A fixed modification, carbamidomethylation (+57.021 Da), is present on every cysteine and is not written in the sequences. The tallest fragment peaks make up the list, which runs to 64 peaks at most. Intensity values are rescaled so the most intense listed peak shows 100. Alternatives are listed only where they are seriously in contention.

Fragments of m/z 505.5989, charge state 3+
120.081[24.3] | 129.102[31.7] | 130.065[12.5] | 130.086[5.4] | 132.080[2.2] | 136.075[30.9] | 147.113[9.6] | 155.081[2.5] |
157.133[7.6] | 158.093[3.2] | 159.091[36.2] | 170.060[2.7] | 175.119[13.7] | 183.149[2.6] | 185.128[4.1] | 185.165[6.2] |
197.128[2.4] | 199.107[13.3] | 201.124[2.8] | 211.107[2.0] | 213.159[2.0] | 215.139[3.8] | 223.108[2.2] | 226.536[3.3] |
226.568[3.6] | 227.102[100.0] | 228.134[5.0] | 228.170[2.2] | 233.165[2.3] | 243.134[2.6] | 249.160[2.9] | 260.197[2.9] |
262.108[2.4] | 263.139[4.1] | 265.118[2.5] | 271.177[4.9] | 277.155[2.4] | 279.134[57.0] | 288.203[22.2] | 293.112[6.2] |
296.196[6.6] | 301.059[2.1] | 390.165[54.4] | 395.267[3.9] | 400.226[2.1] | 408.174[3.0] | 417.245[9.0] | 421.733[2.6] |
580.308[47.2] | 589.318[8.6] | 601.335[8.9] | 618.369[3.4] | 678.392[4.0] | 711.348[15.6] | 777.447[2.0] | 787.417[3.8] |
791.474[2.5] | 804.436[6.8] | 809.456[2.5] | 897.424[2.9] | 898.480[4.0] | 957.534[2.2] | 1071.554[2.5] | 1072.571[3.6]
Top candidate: KVYLNWMYEIR (prob. 99%)
Modifications: none; Formula: C72H107N17O17S; Monoisotopic mass: 1513.7752 Da; Precursor error: -0.2 ppm
Fragment ions: 580.31 [y4], 159.09 [imm(W)], 136.08 [imm(Y)], 288.20 [y2], 711.35 [y5], 175.12 [y1], 417.25 [y3], 601.34 [b5-NH3], 804.44 [b6], 271.18 [y2-NH3], 787.42 [b6-NH3], 158.09 [y1-NH3], 897.42 [y6], 228.17 [b2]

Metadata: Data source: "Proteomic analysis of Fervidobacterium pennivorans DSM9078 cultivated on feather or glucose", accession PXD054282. Derived from Fervidobacterium pennivorans DSM 9078. Proteolysis was carried out with trypsin. Run on Orbitrap Exploris 480.